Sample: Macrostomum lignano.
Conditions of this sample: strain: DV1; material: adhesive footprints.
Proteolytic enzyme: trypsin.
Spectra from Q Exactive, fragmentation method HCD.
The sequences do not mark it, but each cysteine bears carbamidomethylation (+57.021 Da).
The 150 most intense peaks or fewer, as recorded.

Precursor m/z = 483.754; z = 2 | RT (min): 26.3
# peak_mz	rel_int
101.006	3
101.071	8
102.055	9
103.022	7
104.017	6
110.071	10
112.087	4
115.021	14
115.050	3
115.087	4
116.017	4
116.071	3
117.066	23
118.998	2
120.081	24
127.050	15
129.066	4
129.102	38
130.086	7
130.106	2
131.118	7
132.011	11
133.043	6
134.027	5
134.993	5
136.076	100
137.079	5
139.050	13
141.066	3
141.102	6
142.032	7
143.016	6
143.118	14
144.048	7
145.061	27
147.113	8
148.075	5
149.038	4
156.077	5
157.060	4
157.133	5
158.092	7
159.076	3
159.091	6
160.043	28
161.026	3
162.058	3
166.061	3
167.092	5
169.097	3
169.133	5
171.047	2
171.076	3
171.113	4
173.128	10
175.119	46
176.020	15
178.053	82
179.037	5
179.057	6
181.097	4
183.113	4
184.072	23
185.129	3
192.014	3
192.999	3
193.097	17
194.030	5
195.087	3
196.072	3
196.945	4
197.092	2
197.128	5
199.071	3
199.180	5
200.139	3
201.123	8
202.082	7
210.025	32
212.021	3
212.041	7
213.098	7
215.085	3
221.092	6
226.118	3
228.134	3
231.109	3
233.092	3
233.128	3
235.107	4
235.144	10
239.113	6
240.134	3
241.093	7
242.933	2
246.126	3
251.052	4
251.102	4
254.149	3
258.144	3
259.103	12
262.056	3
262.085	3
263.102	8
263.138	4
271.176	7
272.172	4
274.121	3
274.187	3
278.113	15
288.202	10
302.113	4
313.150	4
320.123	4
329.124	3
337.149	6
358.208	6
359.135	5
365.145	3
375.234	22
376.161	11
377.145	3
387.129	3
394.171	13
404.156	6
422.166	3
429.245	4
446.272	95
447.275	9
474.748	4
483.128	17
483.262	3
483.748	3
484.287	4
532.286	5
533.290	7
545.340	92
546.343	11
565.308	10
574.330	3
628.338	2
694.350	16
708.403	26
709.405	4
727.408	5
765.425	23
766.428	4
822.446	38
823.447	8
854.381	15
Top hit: GSGGYVASLR - 99%
Calculated monoisotopic mass: 965.4930 Da
Explained intensity: 52%
Cleavages seen: 8 of 9
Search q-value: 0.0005
Measured neutral mass: 965.493 Da
Fragment ions: 136.076: Y immonium; 446.272: y4; 545.340: y5; 175.119: y1; 822.446: y8; 145.061: b2; 708.403: y6; 117.066: a2; 765.425: y7; 184.072: b3-H2O; 375.234: y3; 193.097: internal GY-CO; 278.113: internal GGY; 127.050: b2-H2O; 143.118: internal VA-CO; 394.171: a5; 259.103: b4; 546.343: y5 13C; 173.128: internal SL-CO; 288.202: y2; 235.144: internal YV-CO; 447.275: y4 13C; 823.447: y8 13C; 201.123: internal SL; 271.176: y2-NH3; 158.092: y1-NH3; 241.093: b4-H2O; 202.082: b3; 221.092: internal GY; 404.156: b5-H2O; 358.208: y3-NH3; 137.079: Y immonium 13C; 429.245: y4-NH3; 709.405: y6 13C; 474.748: precursor-H2O++; 263.138: internal YV; 112.087: R-NH3 immonium; 183.113: internal SL-H2O; 171.113: internal VA; 766.428: y7 13C; 258.144: internal VAS; 240.134: internal VAS-H2O; 422.166: b5; 159.076: internal AS; 365.145: internal SGGY; 115.050: internal GG; 231.109: a4; 141.066: internal AS-H2O